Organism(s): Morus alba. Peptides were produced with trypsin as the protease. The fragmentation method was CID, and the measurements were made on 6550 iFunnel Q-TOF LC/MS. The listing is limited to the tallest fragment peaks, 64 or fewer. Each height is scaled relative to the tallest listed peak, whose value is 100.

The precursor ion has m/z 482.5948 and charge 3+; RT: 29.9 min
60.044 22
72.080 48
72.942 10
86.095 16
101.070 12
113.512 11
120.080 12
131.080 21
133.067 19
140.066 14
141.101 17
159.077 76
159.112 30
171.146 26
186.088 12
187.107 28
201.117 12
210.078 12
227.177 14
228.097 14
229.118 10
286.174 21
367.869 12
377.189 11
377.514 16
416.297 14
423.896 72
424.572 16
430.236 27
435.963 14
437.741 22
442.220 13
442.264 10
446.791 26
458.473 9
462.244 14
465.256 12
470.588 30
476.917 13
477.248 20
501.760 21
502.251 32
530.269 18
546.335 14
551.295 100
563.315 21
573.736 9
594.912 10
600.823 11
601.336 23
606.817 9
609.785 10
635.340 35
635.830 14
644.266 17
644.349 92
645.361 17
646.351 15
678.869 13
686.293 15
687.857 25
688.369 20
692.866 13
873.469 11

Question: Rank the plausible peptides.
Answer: ASSVVEVQDDKIR
How sure: 99%

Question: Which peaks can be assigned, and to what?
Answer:
imm(S) 60.044
imm(V) 72.080
imm(L/I) 86.095
imm(Q) 101.070
a2+ 131.080
b2+ 159.077
b3-H2O+ 228.097
int. SVV 286.174
y3+ 416.297
prec-NH3+++ 476.917
prec-NH3+++ M+1 477.248
y8++ 501.760
y9++ 551.295
y10++ 600.823
y11-H2O++ 635.340
y11-NH3++ 635.830
y11++ 644.349
y5+ 646.351
y12-H2O++ 678.869
y12++ 687.857
y7+ 873.469